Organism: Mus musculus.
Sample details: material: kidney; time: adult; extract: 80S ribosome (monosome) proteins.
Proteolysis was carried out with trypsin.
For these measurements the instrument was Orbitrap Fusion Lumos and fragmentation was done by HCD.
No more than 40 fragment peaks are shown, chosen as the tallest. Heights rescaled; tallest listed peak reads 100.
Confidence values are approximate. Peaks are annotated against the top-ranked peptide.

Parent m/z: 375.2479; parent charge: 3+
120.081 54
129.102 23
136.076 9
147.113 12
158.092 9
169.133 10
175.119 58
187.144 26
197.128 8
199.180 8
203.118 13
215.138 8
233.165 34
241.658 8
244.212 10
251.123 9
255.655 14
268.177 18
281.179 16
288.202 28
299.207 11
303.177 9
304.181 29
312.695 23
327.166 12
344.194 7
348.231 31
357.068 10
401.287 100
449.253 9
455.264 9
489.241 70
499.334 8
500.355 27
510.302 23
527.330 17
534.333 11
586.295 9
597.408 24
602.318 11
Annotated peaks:
mz,ion
175.12,y1
288.20,y2
401.29,y3
500.36,y4
597.41,y5
299.21,y5++
527.33,b4
312.70,b5++
158.09,y1-NH3
268.18,b2-NH3
510.30,b4-NH3
255.66,b4-NH3++
304.18,b5-NH3++
499.33,a4
169.13,internal-PV-CO
197.13,internal-PV
Assignment: KRIEPVLIR 99%
Modified residues: none | Molecular formula: C51H94N16O12 | Theoretical neutral mass: 1122.7237 Da | Mass error: -1.6 ppm | Bond coverage: 5 of 8 | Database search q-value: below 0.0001 | Protein match: Serine protease inhibitor Kazal-type 1 (Spink1, P09036) | Position in protein: 67-75 | Protein's organism: Mus musculus | Precursor neutral mass: 1122.722 Da | Order taken from the database: K1-E4